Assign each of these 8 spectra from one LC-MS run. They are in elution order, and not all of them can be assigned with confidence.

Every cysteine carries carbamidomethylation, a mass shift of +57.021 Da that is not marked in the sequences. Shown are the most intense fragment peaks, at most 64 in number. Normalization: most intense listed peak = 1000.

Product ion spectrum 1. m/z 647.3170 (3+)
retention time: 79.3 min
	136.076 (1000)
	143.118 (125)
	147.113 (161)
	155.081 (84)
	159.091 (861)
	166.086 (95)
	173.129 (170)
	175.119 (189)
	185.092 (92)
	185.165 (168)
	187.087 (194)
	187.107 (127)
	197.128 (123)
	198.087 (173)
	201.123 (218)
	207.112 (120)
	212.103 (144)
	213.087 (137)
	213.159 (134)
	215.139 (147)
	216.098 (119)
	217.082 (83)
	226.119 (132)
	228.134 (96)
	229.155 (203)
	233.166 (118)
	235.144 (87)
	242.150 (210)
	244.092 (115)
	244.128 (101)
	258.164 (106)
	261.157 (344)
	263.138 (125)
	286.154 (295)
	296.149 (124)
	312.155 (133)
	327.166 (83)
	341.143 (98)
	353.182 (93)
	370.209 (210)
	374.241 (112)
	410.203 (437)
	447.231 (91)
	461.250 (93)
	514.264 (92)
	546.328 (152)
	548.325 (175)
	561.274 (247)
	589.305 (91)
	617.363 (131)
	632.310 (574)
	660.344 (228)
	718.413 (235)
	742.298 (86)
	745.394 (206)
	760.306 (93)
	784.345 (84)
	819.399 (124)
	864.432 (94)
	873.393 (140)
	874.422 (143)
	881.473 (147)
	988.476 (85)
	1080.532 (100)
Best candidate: IPSSAGSDSAWYTATAINK, 0.90
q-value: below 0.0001 | From protein: Titin isoform X1 (ttn.1, A0AC58GHJ4)
Peak identities:
	136.076 (1000) [Imm-Y]
	143.118 (125) [n/a]
	147.113 (161) [y1]
	155.081 (84) [n/a]
	159.091 (861) [Imm-W]
	166.086 (95) [n/a]
	173.129 (170) [n/a]
	175.119 (189) [n/a]
	185.092 (92) [n/a]
	185.165 (168) [n/a]
	187.087 (194) [n/a]
	187.107 (127) [n/a]
	197.128 (123) [n/a]
	198.087 (173) [internal SAG-H2O]
	201.123 (218) [n/a]
	207.112 (120) [n/a]
	212.103 (144) [n/a]
	213.087 (137) [n/a]
	213.159 (134) [n/a]
	215.139 (147) [n/a]
	216.098 (119) [internal SAG]
	217.082 (83) [n/a]
	226.119 (132) [n/a]
	228.134 (96) [n/a]
	229.155 (203) [n/a]
	233.166 (118) [n/a]
	235.144 (87) [n/a]
	242.150 (210) [n/a]
	244.092 (115) [n/a]
	244.128 (101) [y2-NH3]
	258.164 (106) [n/a]
	261.157 (344) [y2]
	263.138 (125) [n/a]
	286.154 (295) [n/a]
	296.149 (124) [n/a]
	312.155 (133) [n/a]
	327.166 (83) [n/a]
	341.143 (98) [n/a]
	353.182 (93) [n/a]
	370.209 (210) [n/a]
	374.241 (112) [y3]
	410.203 (437) [n/a]
	447.231 (91) [n/a]
	461.250 (93) [n/a]
	514.264 (92) [n/a]
	546.328 (152) [y5]
	548.325 (175) [n/a]
	561.274 (247) [n/a]
	589.305 (91) [n/a]
	617.363 (131) [y6]
	632.310 (574) [n/a]
	660.344 (228) [n/a]
	718.413 (235) [y7]
	742.298 (86) [n/a]
	745.394 (206) [n/a]
	760.306 (93) [n/a]
	784.345 (84) [b9-H2O]
	819.399 (124) [n/a]
	864.432 (94) [n/a]
	873.393 (140) [b10]
	874.422 (143) [n/a]
	881.473 (147) [y8]
	988.476 (85) [n/a]
	1080.532 (100) [n/a]
Looks chimeric with: VWLDPNETNEIANANSR (3+, m/z 648.31): y1 175.119, b2 286.154, y4 447.231, b4 514.264, y5 561.274, y6 632.310, y7 745.394

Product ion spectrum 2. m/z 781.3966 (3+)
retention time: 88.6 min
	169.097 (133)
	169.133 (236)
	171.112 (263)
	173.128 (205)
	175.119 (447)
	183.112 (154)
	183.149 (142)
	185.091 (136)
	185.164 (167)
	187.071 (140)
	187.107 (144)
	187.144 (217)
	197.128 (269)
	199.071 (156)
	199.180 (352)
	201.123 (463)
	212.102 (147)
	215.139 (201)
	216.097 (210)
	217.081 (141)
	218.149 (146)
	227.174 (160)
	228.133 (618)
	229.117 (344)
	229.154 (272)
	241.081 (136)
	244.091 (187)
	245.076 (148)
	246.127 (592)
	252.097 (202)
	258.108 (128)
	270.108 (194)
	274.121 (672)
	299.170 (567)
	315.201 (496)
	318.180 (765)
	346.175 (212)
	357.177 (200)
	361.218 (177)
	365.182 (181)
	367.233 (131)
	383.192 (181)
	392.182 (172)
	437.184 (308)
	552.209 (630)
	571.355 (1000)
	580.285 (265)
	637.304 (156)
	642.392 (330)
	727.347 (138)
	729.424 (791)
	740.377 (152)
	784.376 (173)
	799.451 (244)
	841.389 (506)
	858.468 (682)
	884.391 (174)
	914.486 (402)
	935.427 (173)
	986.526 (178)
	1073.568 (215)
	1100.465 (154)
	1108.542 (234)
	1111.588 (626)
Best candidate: VQAINELGLSDESQESAPLSVR, 0.90
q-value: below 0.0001 | From protein: Myomesin-2 isoform X1 (myom2b, A0AC58H3X5)
Peak identities:
	169.097 (133) [n/a]
	169.133 (236) [n/a]
	171.112 (263) [n/a]
	173.128 (205) [n/a]
	175.119 (447) [y1]
	183.112 (154) [n/a]
	183.149 (142) [n/a]
	185.091 (136) [n/a]
	185.164 (167) [n/a]
	187.071 (140) [n/a]
	187.107 (144) [n/a]
	187.144 (217) [n/a]
	197.128 (269) [n/a]
	199.071 (156) [n/a]
	199.180 (352) [n/a]
	201.123 (463) [n/a]
	212.102 (147) [n/a]
	215.139 (201) [n/a]
	216.097 (210) [n/a]
	217.081 (141) [n/a]
	218.149 (146) [n/a]
	227.174 (160) [n/a]
	228.133 (618) [b2]
	229.117 (344) [n/a]
	229.154 (272) [n/a]
	241.081 (136) [n/a]
	244.091 (187) [n/a]
	245.076 (148) [n/a]
	246.127 (592) [n/a]
	252.097 (202) [n/a]
	258.108 (128) [n/a]
	270.108 (194) [n/a]
	274.121 (672) [n/a]
	299.170 (567) [b3]
	315.201 (496) [n/a]
	318.180 (765) [n/a]
	346.175 (212) [n/a]
	357.177 (200) [internal INE]
	361.218 (177) [y3]
	365.182 (181) [n/a]
	367.233 (131) [n/a]
	383.192 (181) [n/a]
	392.182 (172) [n/a]
	437.184 (308) [n/a]
	552.209 (630) [n/a]
	571.355 (1000) [y5]
	580.285 (265) [n/a]
	637.304 (156) [n/a]
	642.392 (330) [y6]
	727.347 (138) [n/a]
	729.424 (791) [y7]
	740.377 (152) [n/a]
	784.376 (173) [n/a]
	799.451 (244) [n/a]
	841.389 (506) [n/a]
	858.468 (682) [y8]
	884.391 (174) [n/a]
	914.486 (402) [n/a]
	935.427 (173) [n/a]
	986.526 (178) [y9]
	1073.568 (215) [n/a]
	1100.465 (154) [n/a]
	1108.542 (234) [n/a]
	1111.588 (626) [n/a]

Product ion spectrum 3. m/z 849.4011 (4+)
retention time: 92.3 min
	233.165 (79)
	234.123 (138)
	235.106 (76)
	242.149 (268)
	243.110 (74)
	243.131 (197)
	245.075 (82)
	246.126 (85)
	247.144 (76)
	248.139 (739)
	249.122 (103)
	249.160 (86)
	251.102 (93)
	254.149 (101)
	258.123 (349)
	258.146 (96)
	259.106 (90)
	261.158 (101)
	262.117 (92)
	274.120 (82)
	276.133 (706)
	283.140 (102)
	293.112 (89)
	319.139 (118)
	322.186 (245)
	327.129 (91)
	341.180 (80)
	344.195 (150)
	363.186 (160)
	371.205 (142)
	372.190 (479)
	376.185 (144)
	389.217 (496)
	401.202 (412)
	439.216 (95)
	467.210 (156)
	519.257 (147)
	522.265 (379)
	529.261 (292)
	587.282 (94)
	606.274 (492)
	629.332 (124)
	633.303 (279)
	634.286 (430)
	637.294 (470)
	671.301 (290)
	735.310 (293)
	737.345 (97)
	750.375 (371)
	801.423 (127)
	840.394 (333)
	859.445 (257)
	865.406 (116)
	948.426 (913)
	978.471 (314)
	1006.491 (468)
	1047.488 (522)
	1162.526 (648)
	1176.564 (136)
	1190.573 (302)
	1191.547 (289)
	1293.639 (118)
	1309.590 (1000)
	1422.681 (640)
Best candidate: LGVGEHADVAGPICPEDKTEEPDLDIDAEFR, 0.90
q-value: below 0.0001 | From protein: Titin isoform X1 (ttn.1, A0AC58GHJ4)
Peak identities:
	233.165 (79) [n/a]
	234.123 (138) [n/a]
	235.106 (76) [n/a]
	242.149 (268) [n/a]
	243.110 (74) [n/a]
	243.131 (197) [n/a]
	245.075 (82) [n/a]
	246.126 (85) [n/a]
	247.144 (76) [n/a]
	248.139 (739) [n/a]
	249.122 (103) [n/a]
	249.160 (86) [n/a]
	251.102 (93) [n/a]
	254.149 (101) [n/a]
	258.123 (349) [n/a]
	258.146 (96) [n/a]
	259.106 (90) [n/a]
	261.158 (101) [n/a]
	262.117 (92) [n/a]
	274.120 (82) [n/a]
	276.133 (706) [n/a]
	283.140 (102) [n/a]
	293.112 (89) [n/a]
	319.139 (118) [n/a]
	322.186 (245) [y2]
	327.129 (91) [n/a]
	341.180 (80) [n/a]
	344.195 (150) [n/a]
	363.186 (160) [n/a]
	371.205 (142) [n/a]
	372.190 (479) [n/a]
	376.185 (144) [n/a]
	389.217 (496) [n/a]
	401.202 (412) [n/a]
	439.216 (95) [n/a]
	467.210 (156) [n/a]
	519.257 (147) [n/a]
	522.265 (379) [y4]
	529.261 (292) [n/a]
	587.282 (94) [y10-NH3++]
	606.274 (492) [n/a]
	629.332 (124) [n/a]
	633.303 (279) [n/a]
	634.286 (430) [n/a]
	637.294 (470) [y5]
	671.301 (290) [n/a]
	735.310 (293) [n/a]
	737.345 (97) [n/a]
	750.375 (371) [y6]
	801.423 (127) [n/a]
	840.394 (333) [n/a]
	859.445 (257) [n/a]
	865.406 (116) [y7]
	948.426 (913) [n/a]
	978.471 (314) [y8]
	1006.491 (468) [b11]
	1047.488 (522) [n/a]
	1162.526 (648) [n/a]
	1176.564 (136) [n/a]
	1190.573 (302) [y10]
	1191.547 (289) [n/a]
	1293.639 (118) [n/a]
	1309.590 (1000) [n/a]
	1422.681 (640) [n/a]

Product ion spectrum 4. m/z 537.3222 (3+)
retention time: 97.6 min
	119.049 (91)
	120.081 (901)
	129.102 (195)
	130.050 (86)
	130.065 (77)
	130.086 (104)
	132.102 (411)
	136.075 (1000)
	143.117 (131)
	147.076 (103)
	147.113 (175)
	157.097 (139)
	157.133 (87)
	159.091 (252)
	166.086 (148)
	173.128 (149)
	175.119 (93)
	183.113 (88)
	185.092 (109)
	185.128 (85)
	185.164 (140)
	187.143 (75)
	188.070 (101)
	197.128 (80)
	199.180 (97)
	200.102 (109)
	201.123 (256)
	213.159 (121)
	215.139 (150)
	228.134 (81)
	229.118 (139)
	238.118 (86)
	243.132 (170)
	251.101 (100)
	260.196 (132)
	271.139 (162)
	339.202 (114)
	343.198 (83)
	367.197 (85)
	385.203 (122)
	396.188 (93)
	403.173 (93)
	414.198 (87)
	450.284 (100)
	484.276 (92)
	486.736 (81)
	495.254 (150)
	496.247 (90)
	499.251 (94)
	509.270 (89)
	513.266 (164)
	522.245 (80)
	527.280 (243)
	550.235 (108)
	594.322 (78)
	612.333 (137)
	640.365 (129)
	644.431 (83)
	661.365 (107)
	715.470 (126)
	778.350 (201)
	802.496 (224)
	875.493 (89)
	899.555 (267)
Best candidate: QAAIEVVPSASALIIK, 0.99
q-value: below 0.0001 | From protein: Large ribosomal subunit protein uL11 (rpl12, Q7ZUG1)
Peak identities:
	119.049 (91) [n/a]
	120.081 (901) [n/a]
	129.102 (195) [y1-H2O]
	130.050 (86) [n/a]
	130.065 (77) [n/a]
	130.086 (104) [y1-NH3]
	132.102 (411) [n/a]
	136.075 (1000) [n/a]
	143.117 (131) [n/a]
	147.076 (103) [n/a]
	147.113 (175) [y1]
	157.097 (139) [n/a]
	157.133 (87) [n/a]
	159.091 (252) [n/a]
	166.086 (148) [n/a]
	173.128 (149) [n/a]
	175.119 (93) [n/a]
	183.113 (88) [n/a]
	185.092 (109) [n/a]
	185.128 (85) [n/a]
	185.164 (140) [n/a]
	187.143 (75) [y3++]
	188.070 (101) [n/a]
	197.128 (80) [n/a]
	199.180 (97) [n/a]
	200.102 (109) [b2]
	201.123 (256) [n/a]
	213.159 (121) [n/a]
	215.139 (150) [n/a]
	228.134 (81) [n/a]
	229.118 (139) [n/a]
	238.118 (86) [n/a]
	243.132 (170) [n/a]
	251.101 (100) [n/a]
	260.196 (132) [y2]
	271.139 (162) [b3]
	339.202 (114) [n/a]
	343.198 (83) [internal ASAL]
	367.197 (85) [b4-NH3]
	385.203 (122) [n/a]
	396.188 (93) [n/a]
	403.173 (93) [n/a]
	414.198 (87) [internal PSASA]
	450.284 (100) [y9++]
	484.276 (92) [n/a]
	486.736 (81) [n/a]
	495.254 (150) [b5-H2O]
	496.247 (90) [n/a]
	499.251 (94) [n/a]
	509.270 (89) [n/a]
	513.266 (164) [b5]
	522.245 (80) [n/a]
	527.280 (243) [internal PSASAL]
	550.235 (108) [n/a]
	594.322 (78) [b6-H2O]
	612.333 (137) [b6]
	640.365 (129) [n/a]
	644.431 (83) [y6]
	661.365 (107) [n/a]
	715.470 (126) [y7]
	778.350 (201) [n/a]
	802.496 (224) [y8]
	875.493 (89) [n/a]
	899.555 (267) [y9]

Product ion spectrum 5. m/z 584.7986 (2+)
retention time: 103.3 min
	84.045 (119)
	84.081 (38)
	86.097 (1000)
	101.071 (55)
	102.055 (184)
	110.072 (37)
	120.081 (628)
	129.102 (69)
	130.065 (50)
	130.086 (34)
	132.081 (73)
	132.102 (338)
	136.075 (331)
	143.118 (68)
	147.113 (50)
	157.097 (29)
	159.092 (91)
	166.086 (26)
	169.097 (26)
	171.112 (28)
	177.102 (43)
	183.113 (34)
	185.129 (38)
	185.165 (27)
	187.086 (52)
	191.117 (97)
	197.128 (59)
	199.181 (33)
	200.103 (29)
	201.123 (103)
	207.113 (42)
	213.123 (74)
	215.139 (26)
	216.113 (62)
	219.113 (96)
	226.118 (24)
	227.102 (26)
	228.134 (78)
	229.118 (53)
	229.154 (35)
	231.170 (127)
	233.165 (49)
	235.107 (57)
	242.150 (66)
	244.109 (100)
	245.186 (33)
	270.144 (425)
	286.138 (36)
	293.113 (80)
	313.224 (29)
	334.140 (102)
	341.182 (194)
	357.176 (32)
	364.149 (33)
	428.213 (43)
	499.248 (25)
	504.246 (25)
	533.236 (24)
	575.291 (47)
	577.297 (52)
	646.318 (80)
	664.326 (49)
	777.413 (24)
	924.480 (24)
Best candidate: FALFDLAEDK, 0.40 / GWFISPFGEK selected as M+1, 0.20 / something else, 0.40
Peak identities for the first candidate:
	84.045 (119) [Imm-E-H2O]
	84.081 (38) [Imm-K-NH3]
	86.097 (1000) [Imm-L/I]
	101.071 (55) [n/a]
	102.055 (184) [Imm-E]
	110.072 (37) [n/a]
	120.081 (628) [Imm-F]
	129.102 (69) [y1-H2O]
	130.065 (50) [n/a]
	130.086 (34) [y1-NH3]
	132.081 (73) [n/a]
	132.102 (338) [n/a]
	136.075 (331) [n/a]
	143.118 (68) [n/a]
	147.113 (50) [y1]
	157.097 (29) [n/a]
	159.092 (91) [n/a]
	166.086 (26) [n/a]
	169.097 (26) [n/a]
	171.112 (28) [n/a]
	177.102 (43) [n/a]
	183.113 (34) [n/a]
	185.129 (38) [n/a]
	185.165 (27) [n/a]
	187.086 (52) [n/a]
	191.117 (97) [a2]
	197.128 (59) [n/a]
	199.181 (33) [n/a]
	200.103 (29) [n/a]
	201.123 (103) [n/a]
	207.113 (42) [n/a]
	213.123 (74) [n/a]
	215.139 (26) [n/a]
	216.113 (62) [n/a]
	219.113 (96) [b2]
	226.118 (24) [n/a]
	227.102 (26) [n/a]
	228.134 (78) [n/a]
	229.118 (53) [n/a]
	229.154 (35) [n/a]
	231.170 (127) [n/a]
	233.165 (49) [n/a]
	235.107 (57) [n/a]
	242.150 (66) [n/a]
	244.109 (100) [n/a]
	245.186 (33) [n/a]
	270.144 (425) [n/a]
	286.138 (36) [n/a]
	293.113 (80) [n/a]
	313.224 (29) [n/a]
	334.140 (102) [n/a]
	341.182 (194) [n/a]
	357.176 (32) [n/a]
	364.149 (33) [n/a]
	428.213 (43) [n/a]
	499.248 (25) [n/a]
	504.246 (25) [n/a]
	533.236 (24) [n/a]
	575.291 (47) [n/a]
	577.297 (52) [n/a]
	646.318 (80) [n/a]
	664.326 (49) [n/a]
	777.413 (24) [n/a]
	924.480 (24) [n/a]

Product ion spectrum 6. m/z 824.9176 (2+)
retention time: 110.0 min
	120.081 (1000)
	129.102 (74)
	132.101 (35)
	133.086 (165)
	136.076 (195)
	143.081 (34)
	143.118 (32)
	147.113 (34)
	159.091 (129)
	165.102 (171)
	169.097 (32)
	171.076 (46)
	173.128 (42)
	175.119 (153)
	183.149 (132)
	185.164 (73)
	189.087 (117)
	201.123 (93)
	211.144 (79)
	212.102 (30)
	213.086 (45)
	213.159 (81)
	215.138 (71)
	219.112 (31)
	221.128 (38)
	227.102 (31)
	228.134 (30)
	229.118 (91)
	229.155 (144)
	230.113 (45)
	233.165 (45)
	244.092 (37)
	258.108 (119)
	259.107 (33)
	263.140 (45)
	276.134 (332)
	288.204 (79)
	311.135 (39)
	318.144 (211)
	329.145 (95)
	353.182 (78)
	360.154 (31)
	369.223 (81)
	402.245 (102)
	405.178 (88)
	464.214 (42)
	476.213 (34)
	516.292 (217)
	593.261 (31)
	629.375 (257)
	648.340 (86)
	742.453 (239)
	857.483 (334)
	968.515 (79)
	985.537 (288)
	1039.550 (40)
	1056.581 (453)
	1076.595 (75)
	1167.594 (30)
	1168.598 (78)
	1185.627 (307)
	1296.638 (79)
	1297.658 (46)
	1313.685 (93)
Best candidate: STFQEAQDILNNLR, 0.99
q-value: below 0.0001 | From protein: Laminin subunit gamma-1 (lamc1, Q1LVF0)
Peak identities:
	120.081 (1000) [Imm-F]
	129.102 (74) [n/a]
	132.101 (35) [n/a]
	133.086 (165) [n/a]
	136.076 (195) [n/a]
	143.081 (34) [n/a]
	143.118 (32) [n/a]
	147.113 (34) [n/a]
	159.091 (129) [n/a]
	165.102 (171) [n/a]
	169.097 (32) [n/a]
	171.076 (46) [b2-H2O]
	173.128 (42) [n/a]
	175.119 (153) [y1]
	183.149 (132) [n/a]
	185.164 (73) [n/a]
	189.087 (117) [b2]
	201.123 (93) [internal DI-CO]
	211.144 (79) [n/a]
	212.102 (30) [n/a]
	213.086 (45) [n/a]
	213.159 (81) [n/a]
	215.138 (71) [n/a]
	219.112 (31) [n/a]
	221.128 (38) [n/a]
	227.102 (31) [n/a]
	228.134 (30) [internal LN]
	229.118 (91) [internal DI]
	229.155 (144) [n/a]
	230.113 (45) [internal QE-CO]
	233.165 (45) [n/a]
	244.092 (37) [internal QD]
	258.108 (119) [internal QE]
	259.107 (33) [n/a]
	263.140 (45) [n/a]
	276.134 (332) [internal FQ]
	288.204 (79) [y2]
	311.135 (39) [internal QEA-H2O]
	318.144 (211) [b3-H2O]
	329.145 (95) [internal QEA]
	353.182 (78) [n/a]
	360.154 (31) [n/a]
	369.223 (81) [n/a]
	402.245 (102) [y3]
	405.178 (88) [internal FQE]
	464.214 (42) [b4]
	476.213 (34) [internal FQEA]
	516.292 (217) [y4]
	593.261 (31) [b5]
	629.375 (257) [y5]
	648.340 (86) [y11-H2O++]
	742.453 (239) [y6]
	857.483 (334) [y7]
	968.515 (79) [y8-NH3]
	985.537 (288) [y8]
	1039.550 (40) [y9-NH3]
	1056.581 (453) [y9]
	1076.595 (75) [n/a]
	1167.594 (30) [n/a]
	1168.598 (78) [y10-NH3]
	1185.627 (307) [y10]
	1296.638 (79) [y11-NH3]
	1297.658 (46) [n/a]
	1313.685 (93) [y11]

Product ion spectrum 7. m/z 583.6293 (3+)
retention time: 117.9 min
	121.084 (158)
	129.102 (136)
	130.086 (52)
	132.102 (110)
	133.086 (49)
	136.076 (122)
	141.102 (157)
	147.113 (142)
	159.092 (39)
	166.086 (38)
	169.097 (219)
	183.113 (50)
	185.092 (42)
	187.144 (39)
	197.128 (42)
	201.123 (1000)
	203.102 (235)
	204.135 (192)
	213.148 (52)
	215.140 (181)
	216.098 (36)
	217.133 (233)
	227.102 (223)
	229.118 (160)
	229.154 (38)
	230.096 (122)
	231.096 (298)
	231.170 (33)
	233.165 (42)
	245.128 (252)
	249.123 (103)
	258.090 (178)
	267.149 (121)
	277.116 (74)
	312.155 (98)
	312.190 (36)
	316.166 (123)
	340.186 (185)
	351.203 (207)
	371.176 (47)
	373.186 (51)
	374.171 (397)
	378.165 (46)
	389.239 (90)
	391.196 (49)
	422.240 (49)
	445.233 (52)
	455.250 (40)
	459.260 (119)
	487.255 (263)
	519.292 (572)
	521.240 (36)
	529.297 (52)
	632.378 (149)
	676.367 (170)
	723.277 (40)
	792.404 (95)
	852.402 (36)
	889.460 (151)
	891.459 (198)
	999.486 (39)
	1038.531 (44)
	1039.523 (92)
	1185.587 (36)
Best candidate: FPEIPFEPCLPAFGK, 0.99
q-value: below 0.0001 | From protein: Apolipoprotein B-100 (apoba, A0A8N7T7N7)
Peak identities:
	121.084 (158) [n/a]
	129.102 (136) [y1-H2O]
	130.086 (52) [y1-NH3]
	132.102 (110) [n/a]
	133.086 (49) [n/a]
	136.076 (122) [n/a]
	141.102 (157) [n/a]
	147.113 (142) [y1]
	159.092 (39) [n/a]
	166.086 (38) [n/a]
	169.097 (219) [n/a]
	183.113 (50) [n/a]
	185.092 (42) [n/a]
	187.144 (39) [n/a]
	197.128 (42) [n/a]
	201.123 (1000) [n/a]
	203.102 (235) [n/a]
	204.135 (192) [y2]
	213.148 (52) [n/a]
	215.140 (181) [n/a]
	216.098 (36) [n/a]
	217.133 (233) [a2]
	227.102 (223) [n/a]
	229.118 (160) [n/a]
	229.154 (38) [n/a]
	230.096 (122) [n/a]
	231.096 (298) [n/a]
	231.170 (33) [n/a]
	233.165 (42) [n/a]
	245.128 (252) [b2]
	249.123 (103) [n/a]
	258.090 (178) [n/a]
	267.149 (121) [n/a]
	277.116 (74) [n/a]
	312.155 (98) [n/a]
	312.190 (36) [n/a]
	316.166 (123) [internal PAF]
	340.186 (185) [internal PEI]
	351.203 (207) [y3]
	371.176 (47) [internal PCL]
	373.186 (51) [internal PAFG]
	374.171 (397) [b3]
	378.165 (46) [n/a]
	389.239 (90) [n/a]
	391.196 (49) [n/a]
	422.240 (49) [y4]
	445.233 (52) [y8++]
	455.250 (40) [n/a]
	459.260 (119) [a4]
	487.255 (263) [b4]
	519.292 (572) [y5]
	521.240 (36) [n/a]
	529.297 (52) [n/a]
	632.378 (149) [y6]
	676.367 (170) [n/a]
	723.277 (40) [n/a]
	792.404 (95) [y7]
	852.402 (36) [n/a]
	889.460 (151) [y8]
	891.459 (198) [n/a]
	999.486 (39) [n/a]
	1038.531 (44) [n/a]
	1039.523 (92) [n/a]
	1185.587 (36) [n/a]

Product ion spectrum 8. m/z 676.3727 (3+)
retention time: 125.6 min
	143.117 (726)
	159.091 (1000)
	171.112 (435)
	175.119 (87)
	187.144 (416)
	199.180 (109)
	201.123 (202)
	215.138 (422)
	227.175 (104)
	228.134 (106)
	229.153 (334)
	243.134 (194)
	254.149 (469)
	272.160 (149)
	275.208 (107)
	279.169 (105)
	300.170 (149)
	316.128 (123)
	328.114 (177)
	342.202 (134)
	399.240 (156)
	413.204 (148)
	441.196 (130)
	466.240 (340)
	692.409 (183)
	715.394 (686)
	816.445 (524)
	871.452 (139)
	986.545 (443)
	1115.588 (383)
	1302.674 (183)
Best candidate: GLTLIEVWEGLTPDDIKK, 0.90
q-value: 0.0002 | From protein: Succinyl-CoA:3-ketoacid-coenzyme A transferase (oxct1a, Q6AZB2)
Peak identities:
	143.117 (726) [a2]
	159.091 (1000) [Imm-W]
	171.112 (435) [b2]
	175.119 (87) [n/a]
	187.144 (416) [internal LT-CO]
	199.180 (109) [internal LI-CO]
	201.123 (202) [n/a]
	215.138 (422) [internal LT]
	227.175 (104) [internal LI]
	228.134 (106) [n/a]
	229.153 (334) [n/a]
	243.134 (194) [internal IE]
	254.149 (469) [b3-H2O]
	272.160 (149) [b3]
	275.208 (107) [y2]
	279.169 (105) [n/a]
	300.170 (149) [n/a]
	316.128 (123) [internal WE]
	328.114 (177) [internal PDD]
	342.202 (134) [internal IEV]
	399.240 (156) [n/a]
	413.204 (148) [n/a]
	441.196 (130) [internal PDDI]
	466.240 (340) [n/a]
	692.409 (183) [n/a]
	715.394 (686) [y6]
	816.445 (524) [y7]
	871.452 (139) [n/a]
	986.545 (443) [y9]
	1115.588 (383) [y10]
	1302.674 (183) [n/a]

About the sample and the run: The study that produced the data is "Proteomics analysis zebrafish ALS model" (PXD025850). Taxonomy: Danio rerio. Proteomics of 6 day old zebrafish larvae comparing a stable C9orf72 knockdown line (C9-miR, synthetic miRNA) with wild-type siblings. The study asks how reduced C9orf72 function alters the larval proteome in an ALS/FTD model. Recorded for this sample: material: whole larvae; time: 6 days post fertilization. Proteins were proteolysed with trypsin. Instrument for these spectra: Q Exactive.